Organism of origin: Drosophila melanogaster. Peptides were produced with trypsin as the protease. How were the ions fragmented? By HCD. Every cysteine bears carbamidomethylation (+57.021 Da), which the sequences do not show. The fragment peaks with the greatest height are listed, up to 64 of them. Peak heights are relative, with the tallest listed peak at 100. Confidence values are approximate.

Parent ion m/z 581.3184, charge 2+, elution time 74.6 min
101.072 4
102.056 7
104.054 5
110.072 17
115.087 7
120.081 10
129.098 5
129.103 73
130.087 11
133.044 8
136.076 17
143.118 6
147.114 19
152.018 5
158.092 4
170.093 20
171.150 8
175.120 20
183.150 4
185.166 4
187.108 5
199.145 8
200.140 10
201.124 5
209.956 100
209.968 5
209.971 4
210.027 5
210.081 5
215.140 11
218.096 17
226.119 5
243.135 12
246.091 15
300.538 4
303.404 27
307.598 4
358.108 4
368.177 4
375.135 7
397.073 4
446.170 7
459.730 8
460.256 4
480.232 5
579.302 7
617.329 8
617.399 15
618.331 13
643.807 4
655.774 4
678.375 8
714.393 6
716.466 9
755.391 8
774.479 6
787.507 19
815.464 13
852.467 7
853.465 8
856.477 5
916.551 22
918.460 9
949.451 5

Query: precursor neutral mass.
1160.622 Da. Working: subtract the proton mass 1.00728 from the m/z, then multiply by 2.

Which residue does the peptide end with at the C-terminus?
K (lysine).

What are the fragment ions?
147.114 → y1
617.399 → y6
716.466 → y7
787.507 → y8
916.551 → y9
246.091 → b2
375.135 → b3
446.170 → b4
129.103 → y1-18
130.087 → y1-17
358.108 → b3-17
218.096 → a2
102.056 → imm. E
104.054 → imm. M

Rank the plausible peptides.
NMEAVAASLKK (90%)